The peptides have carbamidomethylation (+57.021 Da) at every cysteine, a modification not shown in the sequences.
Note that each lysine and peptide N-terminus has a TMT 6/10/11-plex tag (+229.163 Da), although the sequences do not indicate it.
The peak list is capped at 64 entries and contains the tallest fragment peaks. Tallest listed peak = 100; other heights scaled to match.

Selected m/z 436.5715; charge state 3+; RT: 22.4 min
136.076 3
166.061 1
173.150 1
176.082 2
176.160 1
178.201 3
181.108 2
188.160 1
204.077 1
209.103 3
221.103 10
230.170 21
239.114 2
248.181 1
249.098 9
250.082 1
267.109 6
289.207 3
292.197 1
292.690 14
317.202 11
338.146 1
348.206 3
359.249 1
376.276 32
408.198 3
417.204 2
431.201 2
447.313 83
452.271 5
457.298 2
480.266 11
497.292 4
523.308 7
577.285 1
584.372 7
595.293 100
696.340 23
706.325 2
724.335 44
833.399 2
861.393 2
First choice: SYDEHAK - firm
PTMs: only the fixed ones
Precursor mass error: +0.3 ppm
Explained intensity: 90%
From protein: Albumin (Alb, P07724)
Species: Mus musculus
Neutral mass: 1306.693 Da
Termini: one end was not made by the enzyme
Explained peaks: {"y1": 376.28, "y2": 447.31, "y3": 584.37, "y3^2": 292.69, "b1": 317.20, "b2": 480.27, "b3": 595.29, "b4": 724.34, "b5": 861.39, "b5^2": 431.20, "y1-17": 359.25, "y4-18^2": 348.21, "b3-18": 577.29, "b4-18": 706.33, "a1": 289.21, "a2": 452.27, "a4": 696.34, "a5": 833.40, "internal-HA-28": 181.11, "internal-HA": 209.10, "internal-EH-28": 239.11, "internal-EH-18": 249.10, "internal-EH": 267.11, "internal-EHA": 338.15, "Y immonium": 136.08, "cleaved tag": 230.17}

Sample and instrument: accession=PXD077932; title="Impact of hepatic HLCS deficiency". Organism(s): Mus musculus. Experimental condition: run type: fraction series; material: liver; genotype: Hlcs floxed; time: 24 h fasted; tmt mix: eGFP-injected control and iCre-injected Hlcs liver knockout; fraction: 19. Proteolysis: trypsin. Instrument: Orbitrap Fusion Lumos, HCD.